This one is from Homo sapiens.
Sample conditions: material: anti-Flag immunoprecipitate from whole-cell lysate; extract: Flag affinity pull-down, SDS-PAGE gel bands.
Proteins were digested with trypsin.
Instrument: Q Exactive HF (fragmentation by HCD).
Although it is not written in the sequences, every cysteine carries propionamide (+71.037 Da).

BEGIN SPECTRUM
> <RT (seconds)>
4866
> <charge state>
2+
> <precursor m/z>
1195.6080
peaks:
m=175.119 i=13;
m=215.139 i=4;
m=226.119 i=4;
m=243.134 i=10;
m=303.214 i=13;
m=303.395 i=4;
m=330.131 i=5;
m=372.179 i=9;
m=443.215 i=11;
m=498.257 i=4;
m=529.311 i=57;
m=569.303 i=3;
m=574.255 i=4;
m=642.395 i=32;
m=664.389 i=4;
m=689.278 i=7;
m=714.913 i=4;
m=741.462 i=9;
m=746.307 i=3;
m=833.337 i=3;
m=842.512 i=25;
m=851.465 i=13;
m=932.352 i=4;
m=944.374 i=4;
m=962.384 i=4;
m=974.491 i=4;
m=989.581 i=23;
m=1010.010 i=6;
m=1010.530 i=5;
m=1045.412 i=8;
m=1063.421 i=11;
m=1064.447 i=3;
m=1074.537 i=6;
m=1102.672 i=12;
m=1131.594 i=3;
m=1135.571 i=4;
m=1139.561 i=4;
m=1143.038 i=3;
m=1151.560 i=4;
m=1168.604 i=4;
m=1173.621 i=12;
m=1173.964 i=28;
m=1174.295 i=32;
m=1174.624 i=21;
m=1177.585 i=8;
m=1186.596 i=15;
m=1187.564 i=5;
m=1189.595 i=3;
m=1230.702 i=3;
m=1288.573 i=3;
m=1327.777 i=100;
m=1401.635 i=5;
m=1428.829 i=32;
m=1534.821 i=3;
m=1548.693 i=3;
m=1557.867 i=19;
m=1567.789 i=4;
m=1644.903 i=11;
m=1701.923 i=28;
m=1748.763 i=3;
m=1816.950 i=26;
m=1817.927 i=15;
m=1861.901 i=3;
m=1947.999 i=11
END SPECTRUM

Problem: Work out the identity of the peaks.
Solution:
175.119,y1
303.214,y2
529.311,y4
642.395,y5
741.462,y6
842.512,y7
989.581,y8
1102.672,y9
1327.777,y11
664.389,y11(2+)
1428.829,y12
714.913,y12(2+)
1557.867,y13
1644.903,y14
1701.923,y15
851.465,y15(2+)
1816.950,y16
1947.999,y17
974.491,y17(2+)
1010.010,y18(2+)
1074.537,y19(2+)
243.134,b2
372.179,b3
443.215,b4
574.255,b5
689.278,b6
746.307,b7
833.337,b8
962.384,b9
1063.421,b10
1401.635,b13
1548.693,b14
1861.901,b17
944.374,b9-18
1045.412,b10-18
215.139,a2
1186.596,parent-18(2+)
226.119,internal PQ
330.131,internal EEA

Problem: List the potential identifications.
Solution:
1. IEEAMDGSETPQLFTVLPEKR (prob. 99%)